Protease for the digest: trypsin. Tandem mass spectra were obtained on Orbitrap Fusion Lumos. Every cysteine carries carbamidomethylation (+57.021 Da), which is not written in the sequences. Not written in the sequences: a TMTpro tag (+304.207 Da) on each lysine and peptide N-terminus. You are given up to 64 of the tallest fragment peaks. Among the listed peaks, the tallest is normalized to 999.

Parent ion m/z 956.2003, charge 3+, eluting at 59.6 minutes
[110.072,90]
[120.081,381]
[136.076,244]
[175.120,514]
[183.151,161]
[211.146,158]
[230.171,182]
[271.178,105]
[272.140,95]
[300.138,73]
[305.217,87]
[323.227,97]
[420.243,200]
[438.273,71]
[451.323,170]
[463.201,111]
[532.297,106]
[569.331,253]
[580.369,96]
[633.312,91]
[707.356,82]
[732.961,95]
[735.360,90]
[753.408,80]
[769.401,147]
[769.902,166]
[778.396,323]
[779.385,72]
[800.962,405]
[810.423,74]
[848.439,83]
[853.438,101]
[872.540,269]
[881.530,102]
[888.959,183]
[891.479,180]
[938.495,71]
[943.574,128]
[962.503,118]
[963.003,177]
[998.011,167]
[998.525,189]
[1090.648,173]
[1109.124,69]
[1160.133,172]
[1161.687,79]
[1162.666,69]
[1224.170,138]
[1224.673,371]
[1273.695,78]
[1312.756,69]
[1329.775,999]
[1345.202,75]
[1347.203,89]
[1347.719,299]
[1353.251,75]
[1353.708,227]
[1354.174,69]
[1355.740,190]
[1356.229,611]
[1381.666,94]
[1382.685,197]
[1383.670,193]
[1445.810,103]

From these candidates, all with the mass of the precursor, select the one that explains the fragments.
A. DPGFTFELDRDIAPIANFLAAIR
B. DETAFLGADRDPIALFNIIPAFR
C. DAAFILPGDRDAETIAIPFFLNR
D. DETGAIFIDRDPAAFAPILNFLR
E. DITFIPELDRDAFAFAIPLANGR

D: DETGAIFIDRDPAAFAPILNFLR. Ion types: b and y; matched: 3 for A, 8 for B, 5 for C, 18 for D and 5 for E.

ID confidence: 0.90
Fragment assignments: 175.120 -> y1, 872.540 -> y7, 943.574 -> y8, 1090.648 -> y9, 1161.687 -> y10, 1329.775 -> y12, 800.962 -> y14^2+, 1109.124 -> y20^2+, 1224.170 -> y22^2+, 420.243 -> b1, 707.356 -> b4, 778.396 -> b5, 891.479 -> b6, 769.401 -> b11^2+, 853.438 -> b13^2+, 888.959 -> b14^2+, 962.503 -> b15^2+, 998.011 -> b16^2+, 271.178 -> y2-17, 532.297 -> y4-17, 1312.756 -> y12-17, 183.151 -> internal PI-28, 211.146 -> internal PI, 438.273 -> internal PILN, 120.081 -> immonium F, 305.217 -> whole tag, 769.902 -> b11^2+ isotope, 963.003 -> b15^2+ isotope, 1224.673 -> y22^2+ isotope